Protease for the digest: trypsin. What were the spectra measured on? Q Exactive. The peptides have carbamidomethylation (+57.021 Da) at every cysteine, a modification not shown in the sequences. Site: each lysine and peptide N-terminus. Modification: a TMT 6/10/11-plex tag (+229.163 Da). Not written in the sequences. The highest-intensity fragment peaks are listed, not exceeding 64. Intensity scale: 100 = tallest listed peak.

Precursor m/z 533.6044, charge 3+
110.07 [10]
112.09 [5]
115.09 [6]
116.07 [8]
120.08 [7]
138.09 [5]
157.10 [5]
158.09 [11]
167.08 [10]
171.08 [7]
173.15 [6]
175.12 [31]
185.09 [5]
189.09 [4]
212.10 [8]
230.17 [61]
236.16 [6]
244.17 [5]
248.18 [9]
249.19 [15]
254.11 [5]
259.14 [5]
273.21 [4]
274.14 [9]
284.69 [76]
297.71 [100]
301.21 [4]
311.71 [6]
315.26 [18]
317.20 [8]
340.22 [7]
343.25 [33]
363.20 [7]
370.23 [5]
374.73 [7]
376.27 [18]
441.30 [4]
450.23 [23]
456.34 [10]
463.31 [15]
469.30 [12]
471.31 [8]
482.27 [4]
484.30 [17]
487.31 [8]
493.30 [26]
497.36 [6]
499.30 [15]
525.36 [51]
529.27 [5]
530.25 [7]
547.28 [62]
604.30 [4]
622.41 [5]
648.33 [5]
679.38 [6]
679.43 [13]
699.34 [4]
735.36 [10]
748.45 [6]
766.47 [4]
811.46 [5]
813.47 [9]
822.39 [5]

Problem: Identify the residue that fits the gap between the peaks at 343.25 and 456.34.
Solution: The interval measures 113.09 and matches leucine or isoleucine (L/I), residue mass 113.08.

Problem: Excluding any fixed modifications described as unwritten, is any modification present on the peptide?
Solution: Yes, this peptide has phosphorylation on S3.

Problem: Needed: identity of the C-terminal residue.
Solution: Arginine (R)

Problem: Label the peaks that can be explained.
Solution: 175.12 y1, 363.20 y3, 450.23 y4, 547.28 y5, 274.14 y5^2, 648.33 y6, 735.36 y7, 822.39 y8, 343.25 b1, 456.34 b2, 158.09 y1-17, 259.14 y2-17, 529.27 y5-18, 530.25 y5-17, 525.36 b3-98, 622.41 b4-98, 679.43 b5-98, 766.47 b6-98, 315.26 a1, 112.09 imm(R-17), 230.17 intact tag

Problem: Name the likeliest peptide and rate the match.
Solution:
1) IIS[Phospho]PGSSTPSSTR	firm

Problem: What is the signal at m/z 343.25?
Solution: The ion at m/z 343.25 is b1, corresponding to the first residue (I), charge 1+.

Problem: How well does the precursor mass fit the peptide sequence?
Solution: By calculation the m/z is 533.6045, which means an error of -0.1 ppm.

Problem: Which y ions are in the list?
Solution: y1, y3, y4, y5, y6, y7 and y8.

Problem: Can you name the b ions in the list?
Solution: b1 and b2.